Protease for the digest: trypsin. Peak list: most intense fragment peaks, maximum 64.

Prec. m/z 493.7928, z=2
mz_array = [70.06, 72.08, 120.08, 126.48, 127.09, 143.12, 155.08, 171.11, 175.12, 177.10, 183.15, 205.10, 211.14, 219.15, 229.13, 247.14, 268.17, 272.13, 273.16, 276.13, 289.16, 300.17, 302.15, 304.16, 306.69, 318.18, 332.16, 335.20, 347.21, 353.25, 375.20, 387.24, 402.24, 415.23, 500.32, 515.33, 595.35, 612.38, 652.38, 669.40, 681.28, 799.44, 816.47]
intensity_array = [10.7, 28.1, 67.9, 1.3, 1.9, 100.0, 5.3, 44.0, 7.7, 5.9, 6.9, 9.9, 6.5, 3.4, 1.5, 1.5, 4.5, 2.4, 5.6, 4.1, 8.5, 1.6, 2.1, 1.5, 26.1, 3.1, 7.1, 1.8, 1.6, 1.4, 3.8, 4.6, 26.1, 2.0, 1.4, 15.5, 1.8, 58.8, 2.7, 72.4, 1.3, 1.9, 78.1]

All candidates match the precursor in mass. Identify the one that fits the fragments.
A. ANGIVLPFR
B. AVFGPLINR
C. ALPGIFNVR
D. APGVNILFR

Candidate B: AVFGPLINR.

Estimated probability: 99%
Interpreted peaks:
175.12	y_1
289.16	y_2
402.24	y_3
515.33	y_4
612.38	y_5
306.69	y_5 2+
669.40	y_6
335.20	y_6 2+
816.47	y_7
171.11	b_2
318.18	b_3
375.20	b_4
272.13	y_2-NH3
595.35	y_5-NH3
652.38	y_6-NH3
799.44	y_7-NH3
300.17	b_3-H2O
143.12	a_2
347.21	a_4
127.09	int. GP-CO
155.08	int. GP
177.10	int. FG-CO
183.15	int. PL-CO
205.10	int. FG
211.14	int. PL
219.15	int. VF-CO
247.14	int. VF
268.17	int. GPL
302.15	int. FGP
304.16	int. VFG
415.23	int. FGPL
70.06	imm P
72.08	imm V
120.08	imm F